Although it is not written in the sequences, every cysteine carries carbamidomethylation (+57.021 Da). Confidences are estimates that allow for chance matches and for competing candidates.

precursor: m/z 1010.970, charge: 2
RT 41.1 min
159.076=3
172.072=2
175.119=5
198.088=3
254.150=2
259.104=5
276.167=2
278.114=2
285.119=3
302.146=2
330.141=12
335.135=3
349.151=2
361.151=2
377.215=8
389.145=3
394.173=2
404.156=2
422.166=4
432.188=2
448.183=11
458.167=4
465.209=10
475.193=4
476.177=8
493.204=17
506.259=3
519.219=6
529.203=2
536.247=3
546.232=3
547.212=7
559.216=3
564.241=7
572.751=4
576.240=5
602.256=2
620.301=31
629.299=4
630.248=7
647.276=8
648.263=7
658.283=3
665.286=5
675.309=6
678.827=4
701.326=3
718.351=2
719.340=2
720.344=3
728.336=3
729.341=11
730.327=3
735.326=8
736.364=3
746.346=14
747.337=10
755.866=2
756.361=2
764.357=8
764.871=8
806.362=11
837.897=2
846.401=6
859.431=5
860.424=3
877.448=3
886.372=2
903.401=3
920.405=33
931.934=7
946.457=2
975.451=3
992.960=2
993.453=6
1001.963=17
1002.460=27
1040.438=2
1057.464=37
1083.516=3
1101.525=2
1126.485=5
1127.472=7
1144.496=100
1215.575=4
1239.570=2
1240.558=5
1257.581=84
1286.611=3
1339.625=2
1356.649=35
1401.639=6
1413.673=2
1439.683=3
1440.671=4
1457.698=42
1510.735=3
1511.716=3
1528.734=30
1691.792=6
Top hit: ASGNYATVISHNADNETTR
Match probability: 99%
Formula: C82H129N27O33; Calculated monoisotopic mass: 2019.9246 Da; Protein match: Large ribosomal subunit protein uL2 (RPL8, O15574); Observed mass: 2019.925 Da; Order not fixed by the main ion series: G3-N4
Fragment ions: 159.076: b2, 172.072: GN internal, 175.119: y1, 198.088: b3-H2O, 259.104: SGN internal, 276.167: y2, 278.114: NY internal, 302.146: a4, 330.141: b4, 335.135: GNY internal, 349.151: NYA internal, 377.215: y3, 422.166: SGNY internal, 465.209: a5, 475.193: b5-H2O, 476.177: b5-NH3, 493.204: b5, 506.259: y4, 536.247: a6, 546.232: b6-H2O, 547.212: b6-NH3, 564.241: b6, 572.751: y10++, 620.301: y5, 629.299: y11++, 647.276: b7-H2O, 648.263: b7-NH3, 665.286: b7, 678.827: y12++, 701.326: b14++, 720.344: y13-H2O++, 735.326: y6, 736.364: a8, 746.346: b8-H2O, 747.337: b8-NH3, 755.866: y14-H2O++, 756.361: y14-NH3++, 764.357: b8, 764.871: y14++, 806.362: y7, 837.897: y15-NH3++, 846.401: y15++, 859.431: b9-H2O, 877.448: b9, 920.405: y8, 931.934: y17++, 946.457: b10-H2O, 975.451: y18++, 1001.963: precursor-H2O++, 1002.460: precursor-NH3++, 1040.438: y9-NH3, 1057.464: y9, 1083.516: b11-H2O, 1101.525: b11, 1126.485: y10-H2O, 1127.472: y10-NH3, 1144.496: y10, 1215.575: b12, 1239.570: y11-H2O, 1240.558: y11-NH3, 1257.581: y11, 1286.611: b13, 1339.625: y12-NH3, 1356.649: y12, 1401.639: b14, 1439.683: y13-H2O, 1440.671: y13-NH3, 1457.698: y13, 1510.735: y14-H2O, 1511.716: y14-NH3, 1528.734: y14, 1691.792: y15

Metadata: Origin (species): Entamoeba histolytica HM-1:IMSS. Sample conditions: strain: HM-1:IMSS; material: trophozoites; genotype: empty vector (pEhEx-HA mock); treatment: DSP crosslinking; medium: BIS medium; extract: anti-HA co-immunoprecipitation eluate. Proteins were proteolysed with trypsin. Mass spectrometer used: Orbitrap Fusion Lumos.